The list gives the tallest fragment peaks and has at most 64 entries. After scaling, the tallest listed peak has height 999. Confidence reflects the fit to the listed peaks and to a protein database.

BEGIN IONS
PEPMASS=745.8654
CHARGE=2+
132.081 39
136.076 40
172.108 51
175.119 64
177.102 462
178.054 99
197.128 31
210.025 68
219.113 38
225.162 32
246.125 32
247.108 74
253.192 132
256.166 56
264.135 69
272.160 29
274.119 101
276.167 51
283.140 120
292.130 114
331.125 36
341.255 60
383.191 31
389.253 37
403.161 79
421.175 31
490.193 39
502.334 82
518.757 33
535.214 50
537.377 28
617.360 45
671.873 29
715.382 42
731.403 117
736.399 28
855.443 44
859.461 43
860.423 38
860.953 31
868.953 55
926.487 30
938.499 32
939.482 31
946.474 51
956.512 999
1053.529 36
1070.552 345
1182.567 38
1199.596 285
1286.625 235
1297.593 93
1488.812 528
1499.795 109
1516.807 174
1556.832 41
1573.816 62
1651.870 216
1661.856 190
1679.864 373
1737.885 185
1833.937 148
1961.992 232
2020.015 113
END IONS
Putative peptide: [Carbamidomethyl]-FSENPQNDLLTR
Estimated confidence: very likely
Modifications: carbamidomethylation on the N-terminus
Formula: C63H99N19O23
Calculated mass: 1489.7161 Da
Explained intensity: 47%
Backbone bonds with an ion: 11 of 11
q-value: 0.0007
From protein: Melanoma-associated antigen B4 (Mageb4, A2A9R3)
Location: 102-113
Taxon: Mus musculus
Observed mass: 1489.716 Da
Peaks accounted for: 175.119 y1, 276.167 y2, 389.253 y3, 502.334 y4, 617.360 y5, 731.403 y6, 859.461 y7, 956.512 y8, 1070.552 y9, 1199.596 y10, 1286.625 y11, 292.130 b2, 421.175 b3, 535.214 b4, 938.499 y8-H2O, 939.482 y8-NH3, 1053.529 y9-NH3, 1182.567 y10-NH3, 274.119 b2-H2O, 403.161 b3-H2O, 177.102 a1, 264.135 a2, 331.125 SEN internal

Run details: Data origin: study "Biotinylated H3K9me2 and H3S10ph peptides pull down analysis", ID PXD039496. The sample was taken from Mus musculus. Recorded for this sample: strain: EGFP-SSC cell line; material: spermatogonial stem cell lysate; time: 48 h differentiation co-culture; extract: biotin-streptavidin peptide pull-down, on-bead digest. Proteolysis: trypsin. Acquisition instrument: Orbitrap Fusion Lumos. Fragment peaks have been charge-reduced to 1+ wherever their charge could be determined.